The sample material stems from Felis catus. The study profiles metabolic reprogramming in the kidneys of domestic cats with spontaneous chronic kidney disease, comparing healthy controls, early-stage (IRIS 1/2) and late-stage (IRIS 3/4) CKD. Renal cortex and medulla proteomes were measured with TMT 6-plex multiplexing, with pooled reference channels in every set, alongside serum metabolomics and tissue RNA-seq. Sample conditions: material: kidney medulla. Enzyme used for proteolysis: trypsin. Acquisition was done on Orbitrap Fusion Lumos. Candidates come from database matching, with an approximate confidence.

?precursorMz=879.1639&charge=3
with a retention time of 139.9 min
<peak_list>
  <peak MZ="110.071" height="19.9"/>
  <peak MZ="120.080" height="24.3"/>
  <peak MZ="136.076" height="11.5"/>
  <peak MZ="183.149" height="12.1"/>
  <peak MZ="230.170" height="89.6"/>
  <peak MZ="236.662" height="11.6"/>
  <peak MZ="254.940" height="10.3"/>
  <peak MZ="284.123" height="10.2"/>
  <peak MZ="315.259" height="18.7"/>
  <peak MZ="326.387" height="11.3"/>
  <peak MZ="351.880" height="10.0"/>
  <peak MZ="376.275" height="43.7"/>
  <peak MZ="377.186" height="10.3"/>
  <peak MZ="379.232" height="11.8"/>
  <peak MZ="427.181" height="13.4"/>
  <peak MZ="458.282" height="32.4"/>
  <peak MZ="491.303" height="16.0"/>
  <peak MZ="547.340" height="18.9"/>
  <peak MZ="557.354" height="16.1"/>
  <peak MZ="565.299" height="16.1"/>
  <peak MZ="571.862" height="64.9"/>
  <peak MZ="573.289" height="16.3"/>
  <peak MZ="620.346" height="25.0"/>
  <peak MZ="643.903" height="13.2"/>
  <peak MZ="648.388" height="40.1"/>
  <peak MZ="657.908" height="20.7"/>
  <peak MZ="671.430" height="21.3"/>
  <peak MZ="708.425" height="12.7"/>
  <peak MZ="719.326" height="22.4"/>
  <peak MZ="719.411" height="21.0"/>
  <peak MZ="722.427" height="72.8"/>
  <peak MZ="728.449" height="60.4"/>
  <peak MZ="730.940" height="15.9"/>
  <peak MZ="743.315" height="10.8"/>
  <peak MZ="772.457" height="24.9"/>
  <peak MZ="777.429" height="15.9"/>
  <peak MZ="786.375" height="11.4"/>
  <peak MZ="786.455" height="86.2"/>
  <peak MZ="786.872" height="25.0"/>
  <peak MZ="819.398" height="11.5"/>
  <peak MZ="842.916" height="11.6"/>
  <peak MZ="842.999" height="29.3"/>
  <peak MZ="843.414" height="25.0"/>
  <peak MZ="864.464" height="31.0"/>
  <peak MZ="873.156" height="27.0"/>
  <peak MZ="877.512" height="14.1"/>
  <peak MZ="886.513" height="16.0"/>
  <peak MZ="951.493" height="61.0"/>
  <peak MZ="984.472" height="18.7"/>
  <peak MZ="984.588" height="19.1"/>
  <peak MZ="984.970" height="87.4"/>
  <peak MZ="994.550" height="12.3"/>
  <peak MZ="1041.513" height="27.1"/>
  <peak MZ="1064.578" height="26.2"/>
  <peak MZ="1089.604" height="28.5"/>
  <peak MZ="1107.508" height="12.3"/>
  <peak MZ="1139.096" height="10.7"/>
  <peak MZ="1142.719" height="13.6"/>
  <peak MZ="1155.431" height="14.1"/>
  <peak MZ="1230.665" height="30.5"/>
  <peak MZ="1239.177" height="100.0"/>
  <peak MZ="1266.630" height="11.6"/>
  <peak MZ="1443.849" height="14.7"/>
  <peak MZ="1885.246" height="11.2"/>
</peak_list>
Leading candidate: (tmt)-IDVLK(tmt)DTAEQISSETGNK(tmt)
Certainty: almost certain, 99%
Elemental formula: C105[13C]12H198N25[15N]3O39
Mass error: +0.5 ppm
Share of listed intensity explained: 48%
Protein: 2,4-dienoyl-CoA reductase 1 (NADK, A0ABI7YMC4)
Residues: 290-307
Fragment matches: 230.17: whole tag, 786.46: b10^2+, 722.43: b9^2+, 571.86: b6^2+, 951.49: y7, 376.28: y1, 648.39: y4, 458.28: b2, 864.46: y6, 843.00: b11^2+, 1089.60: y16^2+, 873.16: parent-H2O^3+, 1064.58: y8, 657.91: b8^2+, 547.34: y3, 315.26: a1, 557.35: b3, 886.51: b12^2+, 777.43: y5, 1443.85: b9, 877.51: b12-H2O^2+, 1142.72: b6, 994.55: b14^2+